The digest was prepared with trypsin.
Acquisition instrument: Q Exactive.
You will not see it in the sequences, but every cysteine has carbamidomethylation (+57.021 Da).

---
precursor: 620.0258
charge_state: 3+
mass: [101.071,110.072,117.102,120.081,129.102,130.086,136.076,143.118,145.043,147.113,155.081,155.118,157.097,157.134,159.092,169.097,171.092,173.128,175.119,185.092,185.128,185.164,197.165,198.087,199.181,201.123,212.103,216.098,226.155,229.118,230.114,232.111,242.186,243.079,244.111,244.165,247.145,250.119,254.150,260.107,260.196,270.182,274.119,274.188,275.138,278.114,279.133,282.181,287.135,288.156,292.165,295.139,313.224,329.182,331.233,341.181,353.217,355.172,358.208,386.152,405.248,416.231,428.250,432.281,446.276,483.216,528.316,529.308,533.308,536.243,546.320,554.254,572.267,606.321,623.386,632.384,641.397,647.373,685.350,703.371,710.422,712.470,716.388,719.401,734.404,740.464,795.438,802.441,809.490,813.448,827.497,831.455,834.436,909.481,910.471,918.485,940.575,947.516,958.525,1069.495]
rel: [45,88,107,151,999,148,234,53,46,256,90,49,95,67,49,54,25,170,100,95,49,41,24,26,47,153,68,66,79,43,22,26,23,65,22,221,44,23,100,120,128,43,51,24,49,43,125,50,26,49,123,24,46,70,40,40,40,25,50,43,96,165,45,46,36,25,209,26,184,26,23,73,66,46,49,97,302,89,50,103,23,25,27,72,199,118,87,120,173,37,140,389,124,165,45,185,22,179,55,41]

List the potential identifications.
1. KAIGSALVSLSPSTNTAIK: 99%

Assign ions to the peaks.
129.102 → y1-H2O
130.086 → y1-NH3
147.113 → y1
198.087 → internal GSA-H2O
216.098 → internal GSA
242.186 → y2-H2O
260.196 → y2
287.135 → internal NTA
288.156 → internal SLS
313.224 → b3
329.182 → internal AIGS
331.233 → y3
353.217 → b4-NH3
405.248 → b9-H2O 2+
416.231 → y8 2+
432.281 → y4
528.316 → b6
546.320 → y5
572.267 → internal PSTNTA
623.386 → b7-H2O
641.397 → b7
647.373 → y6
712.470 → a8
716.388 → y7-H2O
734.404 → y7
740.464 → b8
809.490 → b9-H2O
813.448 → y8-H2O
827.497 → b9
831.455 → y8
918.485 → y9
940.575 → b10

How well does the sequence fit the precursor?
m/z calculated: 620.0263. Resulting error: -0.8 ppm.

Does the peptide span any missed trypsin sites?
1, located after K1.

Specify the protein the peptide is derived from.
Ribosomal L1 domain-containing protein 1 (NCU11321, A7UWT0), residues 226 to 244.

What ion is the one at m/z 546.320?
Assignment for m/z 546.320: y5, i.e. the last 5 residues (NTAIK), charge 1+.